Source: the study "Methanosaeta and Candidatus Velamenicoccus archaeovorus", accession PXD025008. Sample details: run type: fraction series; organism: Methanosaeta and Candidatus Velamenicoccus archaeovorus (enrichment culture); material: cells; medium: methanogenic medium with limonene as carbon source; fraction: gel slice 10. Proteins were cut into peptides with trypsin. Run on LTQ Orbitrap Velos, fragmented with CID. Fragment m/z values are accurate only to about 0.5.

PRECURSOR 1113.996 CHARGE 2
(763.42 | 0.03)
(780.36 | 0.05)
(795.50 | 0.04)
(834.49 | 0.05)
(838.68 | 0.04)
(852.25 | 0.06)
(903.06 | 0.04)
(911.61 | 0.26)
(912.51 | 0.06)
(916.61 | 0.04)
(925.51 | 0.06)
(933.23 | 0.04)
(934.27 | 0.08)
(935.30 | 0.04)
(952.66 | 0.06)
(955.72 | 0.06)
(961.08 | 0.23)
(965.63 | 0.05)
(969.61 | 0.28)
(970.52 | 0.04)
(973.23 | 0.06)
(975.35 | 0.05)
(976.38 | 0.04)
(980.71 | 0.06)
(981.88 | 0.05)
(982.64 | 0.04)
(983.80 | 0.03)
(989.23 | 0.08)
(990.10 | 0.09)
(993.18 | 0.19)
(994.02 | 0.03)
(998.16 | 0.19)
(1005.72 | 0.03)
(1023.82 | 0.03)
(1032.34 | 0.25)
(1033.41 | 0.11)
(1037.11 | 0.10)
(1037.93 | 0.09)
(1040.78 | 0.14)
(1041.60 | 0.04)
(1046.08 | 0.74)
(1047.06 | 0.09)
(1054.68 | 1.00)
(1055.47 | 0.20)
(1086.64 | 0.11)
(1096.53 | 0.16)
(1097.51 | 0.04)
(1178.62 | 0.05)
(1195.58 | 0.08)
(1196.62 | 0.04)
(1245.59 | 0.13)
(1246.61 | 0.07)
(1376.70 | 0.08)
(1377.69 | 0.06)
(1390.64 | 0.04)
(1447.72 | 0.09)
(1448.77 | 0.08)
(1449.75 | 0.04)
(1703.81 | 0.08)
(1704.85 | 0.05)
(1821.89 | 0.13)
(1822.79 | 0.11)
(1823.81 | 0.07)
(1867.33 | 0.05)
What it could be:
- GANYPNYAMNVGHQGEYAGIT: almost certain
PTMs: none | Formula: C97H139N27O32S | Monoisotopic mass: 2225.9800 Da | Intensity explained: 48% | Bond coverage: 11 of 20 | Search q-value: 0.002 | Observed mass: 2225.977 Da | Cleavage: one end was not made by the enzyme | Residues the ladder does not order: G1-N3, P5-Y7, G12-E16, Y17-A18
Annotation: 1054.68 (b20^2); 969.61 (b18^2); 911.61 (y17^2); 993.18 (y18^2); 998.16 (b19^2); 1096.53 (b10); 1821.89 (y17); 1245.59 (y12); 1822.79 (y17+i); 1447.72 (y14); 1376.70 (y13); 1195.58 (b11); 1703.81 (b16); 1448.77 (y14+i); 1246.61 (y12+i); 1377.69 (y13+i); 1178.62 (b11-NH3); 1704.85 (b16+i); 780.36 (b7); 834.49 (b8-NH3); 1196.62 (b11+i); 1097.51 (b10+i); 763.42 (b7-NH3)